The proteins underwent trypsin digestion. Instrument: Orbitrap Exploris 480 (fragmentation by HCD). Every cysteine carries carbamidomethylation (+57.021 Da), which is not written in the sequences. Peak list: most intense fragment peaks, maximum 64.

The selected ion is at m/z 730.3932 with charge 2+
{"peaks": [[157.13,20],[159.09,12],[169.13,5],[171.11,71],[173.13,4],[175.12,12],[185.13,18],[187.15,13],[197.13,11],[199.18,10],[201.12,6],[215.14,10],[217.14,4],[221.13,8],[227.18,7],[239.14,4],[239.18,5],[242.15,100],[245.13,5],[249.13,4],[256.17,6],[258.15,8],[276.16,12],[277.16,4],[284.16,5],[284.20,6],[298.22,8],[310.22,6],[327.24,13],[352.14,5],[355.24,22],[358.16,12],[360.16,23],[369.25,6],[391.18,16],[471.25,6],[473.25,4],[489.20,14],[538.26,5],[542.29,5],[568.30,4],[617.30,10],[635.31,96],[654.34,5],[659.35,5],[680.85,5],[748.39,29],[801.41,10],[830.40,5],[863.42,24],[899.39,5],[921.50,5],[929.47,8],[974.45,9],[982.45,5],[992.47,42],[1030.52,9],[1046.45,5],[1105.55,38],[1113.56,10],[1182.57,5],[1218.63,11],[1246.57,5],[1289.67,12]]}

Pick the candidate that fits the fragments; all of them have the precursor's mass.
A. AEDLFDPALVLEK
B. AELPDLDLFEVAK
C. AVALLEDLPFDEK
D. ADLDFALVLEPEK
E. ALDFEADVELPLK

(C)
In terms of matched b and y ions, the counts are 1 for A, 0 for B, 13 for C, 1 for D and 1 for E.

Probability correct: 99%
Interpreted peaks: 157.13 int. AL-CO | 171.11 b2 | 185.13 int. AL | 199.18 int. LL-CO | 217.14 int. PF-CO | 227.18 int. LL | 242.15 b3 | 245.13 int. PF | 258.15 y2-H2O | 276.16 y2 | 284.20 int. VAL | 298.22 int. ALL | 327.24 a4 | 355.24 b4 | 358.16 int. LED | 360.16 int. PFD | 391.18 y3 | 471.25 int. LLED | 473.25 int. DLPF | 489.20 int. PFDE | 538.26 y4 | 617.30 y5-H2O | 635.31 y5 | 748.39 y6 | 863.42 y7 | 974.45 y8-H2O | 992.47 y8 | 1105.55 y9 | 1218.63 y10 | 1289.67 y11